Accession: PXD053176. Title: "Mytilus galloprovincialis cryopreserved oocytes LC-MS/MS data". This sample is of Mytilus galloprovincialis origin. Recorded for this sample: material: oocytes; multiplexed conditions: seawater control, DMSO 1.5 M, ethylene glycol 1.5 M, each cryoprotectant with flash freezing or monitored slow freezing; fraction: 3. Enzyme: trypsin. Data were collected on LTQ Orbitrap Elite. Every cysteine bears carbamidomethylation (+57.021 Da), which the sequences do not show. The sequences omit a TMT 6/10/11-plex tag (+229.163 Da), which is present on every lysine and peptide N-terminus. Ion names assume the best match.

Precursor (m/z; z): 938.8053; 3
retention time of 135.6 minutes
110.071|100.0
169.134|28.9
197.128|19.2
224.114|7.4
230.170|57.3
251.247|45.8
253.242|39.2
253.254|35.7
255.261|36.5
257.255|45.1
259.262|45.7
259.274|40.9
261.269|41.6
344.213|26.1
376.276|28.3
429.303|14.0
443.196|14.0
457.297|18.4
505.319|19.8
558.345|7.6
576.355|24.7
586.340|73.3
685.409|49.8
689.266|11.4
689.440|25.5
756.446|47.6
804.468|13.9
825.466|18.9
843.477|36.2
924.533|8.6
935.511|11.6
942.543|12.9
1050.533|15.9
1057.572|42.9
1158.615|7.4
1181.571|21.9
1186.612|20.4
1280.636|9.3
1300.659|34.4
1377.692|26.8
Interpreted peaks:
y(1) 376.276
y(2) 505.319
y(3) 576.355
y(4) 689.440
y(5) 804.468
y(6) 935.511
y(7) 1050.533
y(8) 1181.571
y(9) 1280.636
y(10) 1377.692
b(1) 344.213
b(2) 457.297
b(3) 586.340
b(4) 685.409
b(5) 756.446
b(6) 843.477
b(7) 942.543
b(8) 1057.572
b(9) 1186.612
b(10) 1300.659
b(6)-H2O 825.466
b(7)-H2O 924.533
a(2) 429.303
a(3) 558.345
a(9) 1158.615
PV-CO internal 169.134
PV internal 197.128
PVMD internal 443.196
PVMDMD internal 689.266
imm H 110.071
intact tag 230.170
Sequence: NLEVASVDENHPVMDMDLAEK (99%)
Modifications: only the fixed ones
Error: -1.4 ppm
Backbone bonds with an ion: 20 of 20
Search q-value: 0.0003
Source protein: Uncharacterized protein (MGAL_10B050894, A0A8B6H2S7)
Residues: 367-387
Taxon: Mytilus galloprovincialis
Precursor neutral mass: 2813.394 Da
Order taken from the database: none